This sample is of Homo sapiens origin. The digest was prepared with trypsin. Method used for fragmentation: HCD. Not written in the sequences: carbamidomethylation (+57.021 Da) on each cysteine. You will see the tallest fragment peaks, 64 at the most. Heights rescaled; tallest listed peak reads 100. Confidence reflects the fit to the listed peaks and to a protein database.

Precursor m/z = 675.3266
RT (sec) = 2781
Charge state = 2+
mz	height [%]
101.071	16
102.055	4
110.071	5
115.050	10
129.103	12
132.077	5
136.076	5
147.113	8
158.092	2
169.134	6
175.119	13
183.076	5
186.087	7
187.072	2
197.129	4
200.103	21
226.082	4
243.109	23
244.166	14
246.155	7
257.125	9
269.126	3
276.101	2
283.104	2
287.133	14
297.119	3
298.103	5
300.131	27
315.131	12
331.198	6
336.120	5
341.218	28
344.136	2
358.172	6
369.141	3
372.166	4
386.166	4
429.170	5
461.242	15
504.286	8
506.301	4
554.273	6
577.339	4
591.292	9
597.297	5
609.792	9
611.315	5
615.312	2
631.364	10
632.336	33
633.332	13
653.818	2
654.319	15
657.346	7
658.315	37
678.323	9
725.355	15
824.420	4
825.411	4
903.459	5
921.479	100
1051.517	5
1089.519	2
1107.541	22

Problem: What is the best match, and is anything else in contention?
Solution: {"[Carbamyl]-AQGEPVAGHESPK": 0.99}

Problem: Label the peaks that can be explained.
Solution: 921.479 (y9) | 300.131 (b3) | 243.109 (b2) | 1107.541 (y11) | 101.071 (imm(Q)) | 725.355 (y7) | 461.242 (y9++) | 654.319 (y6) | 244.166 (y2) | 129.103 (y1-H2O) | 315.131 (int QGE) | 115.050 (b1) | 678.323 (b7-H2O) | 609.792 (y12-NH3++) | 591.292 (int PVAGHE) | 147.113 (y1) | 186.087 (int QG) | 169.134 (int PV-CO) | 554.273 (y11++) | 331.198 (y3) | 597.297 (y5) | 903.459 (y9-H2O) | 110.071 (imm(H)) | 429.170 (b4) | 102.055 (imm(E)) | 824.420 (y8) | 197.129 (int PV) | 226.082 (b2-NH3) | 297.119 (int QGE-H2O) | 158.092 (int QG-CO) | 283.104 (b3-NH3) | 1089.519 (y11-H2O) | 187.072 (int GE)

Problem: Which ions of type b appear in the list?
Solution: b1, b2, b3 and b4.